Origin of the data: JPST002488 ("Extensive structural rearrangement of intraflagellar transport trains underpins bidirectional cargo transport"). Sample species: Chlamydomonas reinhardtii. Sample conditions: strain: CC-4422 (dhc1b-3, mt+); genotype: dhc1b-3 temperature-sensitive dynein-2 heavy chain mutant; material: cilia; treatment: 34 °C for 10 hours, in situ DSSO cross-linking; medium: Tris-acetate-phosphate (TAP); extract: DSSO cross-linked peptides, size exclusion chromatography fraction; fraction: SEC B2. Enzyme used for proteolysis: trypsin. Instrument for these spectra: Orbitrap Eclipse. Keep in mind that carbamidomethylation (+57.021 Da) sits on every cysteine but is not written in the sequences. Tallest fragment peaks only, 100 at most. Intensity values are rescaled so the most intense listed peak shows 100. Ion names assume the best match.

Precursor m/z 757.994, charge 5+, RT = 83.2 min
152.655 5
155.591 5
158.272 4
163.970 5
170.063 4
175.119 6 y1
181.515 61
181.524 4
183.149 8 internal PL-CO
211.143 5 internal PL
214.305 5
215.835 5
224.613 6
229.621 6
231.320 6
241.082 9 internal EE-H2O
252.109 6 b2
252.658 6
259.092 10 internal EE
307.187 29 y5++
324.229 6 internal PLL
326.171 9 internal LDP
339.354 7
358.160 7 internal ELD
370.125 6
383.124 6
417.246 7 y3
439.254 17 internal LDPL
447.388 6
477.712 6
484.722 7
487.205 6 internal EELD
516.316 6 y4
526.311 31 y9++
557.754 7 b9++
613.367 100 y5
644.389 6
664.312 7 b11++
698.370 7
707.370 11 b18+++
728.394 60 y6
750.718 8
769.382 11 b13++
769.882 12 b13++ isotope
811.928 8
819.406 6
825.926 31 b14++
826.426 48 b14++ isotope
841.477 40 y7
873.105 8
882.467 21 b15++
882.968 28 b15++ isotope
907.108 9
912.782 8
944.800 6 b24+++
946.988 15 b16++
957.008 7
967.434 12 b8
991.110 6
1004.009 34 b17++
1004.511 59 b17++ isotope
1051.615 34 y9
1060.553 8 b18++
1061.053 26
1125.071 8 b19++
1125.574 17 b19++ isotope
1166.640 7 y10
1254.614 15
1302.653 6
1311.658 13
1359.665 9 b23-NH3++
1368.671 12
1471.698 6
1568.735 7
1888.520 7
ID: NHLEECLAFGRPLLIENIEEELDPLLDPVLER [0.99]
Theoretical neutral mass: 3784.9346 Da
Share of listed intensity explained: 69%